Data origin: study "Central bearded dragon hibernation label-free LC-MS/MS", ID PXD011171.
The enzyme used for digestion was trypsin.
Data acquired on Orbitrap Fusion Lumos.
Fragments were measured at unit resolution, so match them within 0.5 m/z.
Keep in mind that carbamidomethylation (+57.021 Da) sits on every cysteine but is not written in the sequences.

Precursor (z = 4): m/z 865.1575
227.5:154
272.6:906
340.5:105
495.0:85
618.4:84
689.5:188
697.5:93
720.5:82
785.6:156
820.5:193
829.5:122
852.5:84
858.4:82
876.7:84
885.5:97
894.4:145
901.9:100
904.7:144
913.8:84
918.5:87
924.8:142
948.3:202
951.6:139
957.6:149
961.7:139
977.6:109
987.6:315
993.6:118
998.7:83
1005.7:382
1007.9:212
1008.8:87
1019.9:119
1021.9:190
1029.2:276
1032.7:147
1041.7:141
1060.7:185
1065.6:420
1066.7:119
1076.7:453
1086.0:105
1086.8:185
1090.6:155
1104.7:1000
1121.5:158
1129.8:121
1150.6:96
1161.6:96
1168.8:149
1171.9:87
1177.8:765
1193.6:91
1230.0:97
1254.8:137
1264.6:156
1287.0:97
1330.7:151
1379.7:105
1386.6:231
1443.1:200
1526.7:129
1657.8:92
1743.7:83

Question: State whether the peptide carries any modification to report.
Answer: No, nothing to report.

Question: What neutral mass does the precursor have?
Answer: Evaluating 4 × (m/z − 1.00728) gives 3456.601 Da.

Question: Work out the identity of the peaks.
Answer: y2 at 272.6, y5 at 618.4, y6 at 689.5, b6 at 720.5, y20 3+ at 785.6, y7 at 820.5, y14 2+ at 829.5, y22 3+ at 852.5, a8 at 876.7, b8 at 904.7, y24 3+ at 913.8, y8 at 951.6, y16 2+ or b17-H2O 2+ at 957.6, a9 at 977.6, b9-H2O at 987.6, b9 at 1005.7, y9 at 1065.6, y9 13C at 1066.7, a10 at 1076.7, b10-H2O at 1086.8, b10 at 1104.7, y20-H2O 2+ at 1168.8, y20 2+ at 1177.8, y10 at 1193.6, y11 at 1264.6, b12 at 1330.7, y12 at 1379.7, y13 at 1526.7, y14 at 1657.8

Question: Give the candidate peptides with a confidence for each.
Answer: GSQQYRALTVPELTQQMFDAKNMMAACDPR
Assignment confidence: 0.99

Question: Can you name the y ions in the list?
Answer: y2, y5, y6, y7, y8, y9, y10, y11, y12, y13, y14, y20, y22 and y24.

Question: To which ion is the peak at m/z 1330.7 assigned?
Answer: The peak at m/z 1330.7 is b12: the first 12 residues (GSQQYRALTVPE), charge 1+.